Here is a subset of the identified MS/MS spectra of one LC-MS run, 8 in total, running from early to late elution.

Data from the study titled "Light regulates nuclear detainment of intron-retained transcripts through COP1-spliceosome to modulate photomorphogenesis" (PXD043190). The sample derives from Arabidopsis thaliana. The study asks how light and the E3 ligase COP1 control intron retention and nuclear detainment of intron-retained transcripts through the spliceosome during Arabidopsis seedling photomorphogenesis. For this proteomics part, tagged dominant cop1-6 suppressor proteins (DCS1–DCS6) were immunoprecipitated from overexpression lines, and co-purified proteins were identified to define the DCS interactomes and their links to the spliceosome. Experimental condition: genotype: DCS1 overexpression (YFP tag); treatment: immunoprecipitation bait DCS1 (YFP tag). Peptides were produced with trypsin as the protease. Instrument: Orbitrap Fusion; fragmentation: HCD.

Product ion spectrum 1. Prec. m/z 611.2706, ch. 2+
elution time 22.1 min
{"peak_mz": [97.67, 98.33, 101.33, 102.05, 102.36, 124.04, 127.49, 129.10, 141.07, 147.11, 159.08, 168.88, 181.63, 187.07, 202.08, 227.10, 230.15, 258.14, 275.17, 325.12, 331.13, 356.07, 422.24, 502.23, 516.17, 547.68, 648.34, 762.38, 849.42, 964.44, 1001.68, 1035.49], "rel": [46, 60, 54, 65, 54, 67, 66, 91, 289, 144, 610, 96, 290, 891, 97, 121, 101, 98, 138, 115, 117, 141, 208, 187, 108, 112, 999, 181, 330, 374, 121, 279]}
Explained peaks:
* 102.05 = E immonium
* 129.10 = y1-H2O+
* 147.11 = y1+
* 159.08 = a2+
* 187.07 = b2+
* 227.10 = internal PE
* 258.14 = y2-NH3+
* 275.17 = y2+
* 422.24 = y3+
* 502.23 = internal PEFQ
* 648.34 = y5+
* 762.38 = y6+
* 849.42 = y7+
* 964.44 = y8+
* 1035.49 = y9+
Candidates:
1) GEADSNPEFQK 99%

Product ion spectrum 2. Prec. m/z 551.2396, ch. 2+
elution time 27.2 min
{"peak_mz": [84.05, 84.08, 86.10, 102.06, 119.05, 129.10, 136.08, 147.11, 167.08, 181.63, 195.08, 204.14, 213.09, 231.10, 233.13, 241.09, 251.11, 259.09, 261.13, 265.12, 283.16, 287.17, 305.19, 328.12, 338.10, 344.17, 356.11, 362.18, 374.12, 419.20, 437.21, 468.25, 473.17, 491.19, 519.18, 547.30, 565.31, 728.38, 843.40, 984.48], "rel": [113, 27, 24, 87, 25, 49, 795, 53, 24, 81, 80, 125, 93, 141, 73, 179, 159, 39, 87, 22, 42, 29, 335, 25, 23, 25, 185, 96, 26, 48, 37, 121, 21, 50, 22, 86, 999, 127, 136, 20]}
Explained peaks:
* 84.05 = E-H2O immonium
* 84.08 = K-NH3 immonium
* 102.06 = a1+
* 129.10 = y1-H2O+
* 136.08 = Y immonium
* 147.11 = y1+
* 204.14 = y2+
* 231.10 = a2+
* 233.13 = internal YP-CO
* 241.09 = b2-H2O+
* 259.09 = b2+
* 261.13 = internal YP
* 265.12 = internal YT
* 283.16 = y5++
* 287.17 = y3-H2O+
* 305.19 = y3+
* 344.17 = internal PYT-H2O
* 356.11 = b3-H2O+
* 362.18 = internal PYT
* 374.12 = b3+
* 419.20 = internal PYTG
* 468.25 = y4+
* 519.18 = b4-H2O+
* 547.30 = y5-H2O+
* 565.31 = y5+
* 728.38 = y6+
* 843.40 = y7+
Candidates:
1) EEDYPYTGK 99%

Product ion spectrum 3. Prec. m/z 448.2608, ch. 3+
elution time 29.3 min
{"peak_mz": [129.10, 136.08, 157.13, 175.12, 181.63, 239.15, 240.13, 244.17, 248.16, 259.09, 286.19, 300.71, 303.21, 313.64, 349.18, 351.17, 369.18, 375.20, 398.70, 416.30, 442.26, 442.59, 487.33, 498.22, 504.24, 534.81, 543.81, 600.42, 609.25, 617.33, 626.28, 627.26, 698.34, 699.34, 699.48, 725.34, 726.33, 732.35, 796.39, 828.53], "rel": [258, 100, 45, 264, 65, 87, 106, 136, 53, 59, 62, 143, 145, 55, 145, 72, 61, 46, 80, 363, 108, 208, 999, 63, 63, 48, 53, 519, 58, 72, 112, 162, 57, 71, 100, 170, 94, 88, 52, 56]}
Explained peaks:
* 175.12 = y1+
* 239.15 = b2-H2O+
* 240.13 = b2-NH3+
* 244.17 = y4++
* 259.09 = internal EE
* 286.19 = y2-NH3+
* 300.71 = y5++
* 303.21 = y2+
* 313.64 = b5-H2O++
* 369.18 = b3-NH3+
* 416.30 = y3+
* 442.26 = prec-H2O+++
* 442.59 = prec-NH3+++
* 487.33 = y4+
* 498.22 = b4-NH3+
* 534.81 = y9-H2O++
* 543.81 = y9++
* 600.42 = y5+
* 626.28 = b5-H2O+
* 627.26 = b5-NH3+
* 699.48 = y6+
* 725.34 = b6-H2O+
* 726.33 = b6-NH3+
* 828.53 = y7+
Candidates:
1) QKEEEVLALKR 99%

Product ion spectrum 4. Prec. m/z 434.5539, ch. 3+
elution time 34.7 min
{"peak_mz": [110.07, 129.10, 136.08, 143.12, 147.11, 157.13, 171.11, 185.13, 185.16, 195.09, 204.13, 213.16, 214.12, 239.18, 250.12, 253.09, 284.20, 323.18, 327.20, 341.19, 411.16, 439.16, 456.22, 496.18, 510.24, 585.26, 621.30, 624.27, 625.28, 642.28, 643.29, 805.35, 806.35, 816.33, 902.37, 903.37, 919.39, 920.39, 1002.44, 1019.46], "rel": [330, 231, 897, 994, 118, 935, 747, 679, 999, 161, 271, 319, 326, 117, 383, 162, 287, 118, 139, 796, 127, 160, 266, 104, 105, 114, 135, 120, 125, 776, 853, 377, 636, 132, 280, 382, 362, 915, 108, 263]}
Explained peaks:
* 110.07 = H immonium
* 129.10 = y1-H2O+
* 136.08 = Y immonium
* 143.12 = a2+
* 147.11 = y1+
* 157.13 = internal AL-CO
* 171.11 = b2+
* 185.13 = internal AL
* 185.16 = internal LV-CO
* 195.09 = internal HG
* 204.13 = y2+
* 213.16 = internal LV
* 214.12 = internal VN
* 253.09 = internal DH
* 284.20 = b3+
* 323.18 = y3-H2O+
* 327.20 = internal LVN
* 341.19 = y3+
* 439.16 = internal GEDH
* 456.22 = y4+
* 585.26 = y5+
* 624.27 = y6-H2O+
* 642.28 = y6+
* 805.35 = y7+
* 902.37 = y8-NH3+
* 919.39 = y8+
Candidates:
1) VALVNYGEDHGK 99%

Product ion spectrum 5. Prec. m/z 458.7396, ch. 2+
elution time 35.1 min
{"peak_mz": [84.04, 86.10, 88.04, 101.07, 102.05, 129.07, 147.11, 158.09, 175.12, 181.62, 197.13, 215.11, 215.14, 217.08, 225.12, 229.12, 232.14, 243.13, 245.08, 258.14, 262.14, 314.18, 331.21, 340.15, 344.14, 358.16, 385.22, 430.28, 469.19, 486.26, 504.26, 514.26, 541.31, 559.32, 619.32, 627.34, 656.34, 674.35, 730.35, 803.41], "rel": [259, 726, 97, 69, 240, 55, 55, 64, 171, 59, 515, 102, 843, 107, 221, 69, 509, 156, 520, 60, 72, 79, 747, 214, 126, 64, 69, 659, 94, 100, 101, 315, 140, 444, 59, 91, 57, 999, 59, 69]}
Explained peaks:
* 84.04 = E-H2O immonium
* 86.10 = L/I immonium
* 88.04 = D immonium
* 102.05 = a1+
* 158.09 = y1-NH3+
* 175.12 = y1+
* 215.11 = y2-NH3+
* 215.14 = a2+
* 217.08 = internal DE-CO
* 225.12 = b2-H2O+
* 229.12 = internal LD
* 232.14 = y2+
* 243.13 = b2+
* 245.08 = internal DE
* 314.18 = y3-NH3+
* 331.21 = y3+
* 340.15 = b3-H2O+
* 344.14 = internal DEV
* 358.16 = b3+
* 430.28 = y4+
* 469.19 = b4-H2O+
* 541.31 = y5-H2O+
* 559.32 = y5+
* 674.35 = y6+
Candidates:
1) ELDEVVGR 99%
Further peaks fit a co-eluting peptide: RVEELQMNVQK [z=3] - y1+ 147.11, b3+ 385.22, b4+ 514.26, y5+ 619.32, b5+ 627.34

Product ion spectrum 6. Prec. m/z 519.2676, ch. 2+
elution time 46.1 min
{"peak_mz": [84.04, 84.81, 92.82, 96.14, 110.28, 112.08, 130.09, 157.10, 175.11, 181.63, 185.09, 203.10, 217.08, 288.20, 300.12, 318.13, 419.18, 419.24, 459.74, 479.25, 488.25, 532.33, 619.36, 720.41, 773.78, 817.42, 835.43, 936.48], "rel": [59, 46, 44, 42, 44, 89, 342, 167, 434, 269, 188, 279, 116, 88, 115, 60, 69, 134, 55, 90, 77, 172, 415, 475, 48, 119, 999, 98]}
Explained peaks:
* 175.11 = a2+
* 185.09 = b2-H2O+
* 203.10 = b2+
* 217.08 = internal TD
* 288.20 = y2+
* 300.12 = b3-H2O+
* 318.13 = b3+
* 419.18 = b4+
* 419.24 = y3+
* 459.74 = y8-H2O++
* 532.33 = y4+
* 619.36 = y5+
* 720.41 = y6+
* 817.42 = y7-H2O+
* 835.43 = y7+
* 936.48 = y8+
Candidates:
1) TTDTSLMLR 99%

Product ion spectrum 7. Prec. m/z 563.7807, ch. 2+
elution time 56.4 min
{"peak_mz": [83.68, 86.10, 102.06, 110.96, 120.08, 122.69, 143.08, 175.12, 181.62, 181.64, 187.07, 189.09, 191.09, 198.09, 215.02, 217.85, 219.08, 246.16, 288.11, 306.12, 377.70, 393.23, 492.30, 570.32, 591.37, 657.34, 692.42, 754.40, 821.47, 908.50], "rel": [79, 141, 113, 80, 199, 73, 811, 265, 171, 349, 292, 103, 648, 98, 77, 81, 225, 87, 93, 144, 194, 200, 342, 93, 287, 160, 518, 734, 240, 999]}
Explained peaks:
* 102.06 = E immonium
* 120.08 = F immonium
* 175.12 = y1+
* 191.09 = a2+
* 219.08 = b2+
* 246.16 = y2+
* 288.11 = b3-H2O+
* 306.12 = b3+
* 393.23 = y3+
* 492.30 = y4+
* 591.37 = y5+
* 692.42 = y6+
* 821.47 = y7+
* 908.50 = y8+
Candidates:
1) SMSETVVFAR 99%

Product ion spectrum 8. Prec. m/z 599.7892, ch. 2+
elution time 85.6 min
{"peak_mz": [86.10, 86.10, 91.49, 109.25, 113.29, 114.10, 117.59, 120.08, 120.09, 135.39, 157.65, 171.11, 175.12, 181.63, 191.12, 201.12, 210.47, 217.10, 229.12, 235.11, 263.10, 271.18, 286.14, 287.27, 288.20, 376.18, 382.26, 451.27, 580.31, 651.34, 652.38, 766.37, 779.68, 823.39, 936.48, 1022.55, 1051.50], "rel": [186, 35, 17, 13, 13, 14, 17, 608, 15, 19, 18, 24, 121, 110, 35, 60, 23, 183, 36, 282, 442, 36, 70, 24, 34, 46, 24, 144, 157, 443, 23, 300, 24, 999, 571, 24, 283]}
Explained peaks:
* 86.10 = L/I immonium
* 120.08 = F immonium
* 171.11 = internal LG
* 175.12 = y1+
* 201.12 = internal DL-CO
* 229.12 = internal DL
* 235.11 = a2+
* 263.10 = b2+
* 271.18 = y2-NH3+
* 286.14 = internal DLG
* 288.20 = y2+
* 376.18 = b3+
* 451.27 = y3+
* 580.31 = y4+
* 651.34 = y5+
* 766.37 = y6+
* 823.39 = y7+
* 936.48 = y8+
* 1051.50 = y9+
Candidates:
1) FDLGDAEYLR 99%